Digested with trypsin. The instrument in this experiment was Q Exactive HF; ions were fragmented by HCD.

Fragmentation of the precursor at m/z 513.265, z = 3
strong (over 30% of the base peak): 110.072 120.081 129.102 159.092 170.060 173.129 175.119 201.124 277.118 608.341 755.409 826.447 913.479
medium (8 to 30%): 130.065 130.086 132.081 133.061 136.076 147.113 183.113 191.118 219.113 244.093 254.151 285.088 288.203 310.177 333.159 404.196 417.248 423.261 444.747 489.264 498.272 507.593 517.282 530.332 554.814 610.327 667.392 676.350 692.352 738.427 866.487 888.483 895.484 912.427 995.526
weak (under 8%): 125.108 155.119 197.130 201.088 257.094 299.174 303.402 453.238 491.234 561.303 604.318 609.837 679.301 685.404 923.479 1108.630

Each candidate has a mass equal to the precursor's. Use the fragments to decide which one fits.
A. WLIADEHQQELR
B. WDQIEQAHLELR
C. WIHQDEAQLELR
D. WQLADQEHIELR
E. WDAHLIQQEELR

B, sequence WDQIEQAHLELR. Counting the matched b and y ions gives 4 for A, 12 for B, 5 for C, 6 for D and 4 for E.

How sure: 0.99
Assignments: 110.072 is imm(H), 159.092 is imm(W), 175.119 is y1, 288.203 is y2, 417.248 is y3, 489.264 is y8-H2O²⁺, 498.272 is y8²⁺, 507.593 is prec-NH3³⁺, 530.332 is y4, 554.814 is y9²⁺, 609.837 is y10-H2O²⁺, 610.327 is y10-NH3²⁺, 667.392 is y5, 676.350 is y11²⁺, 738.427 is y6, 866.487 is y7, 995.526 is y8, 1108.630 is y9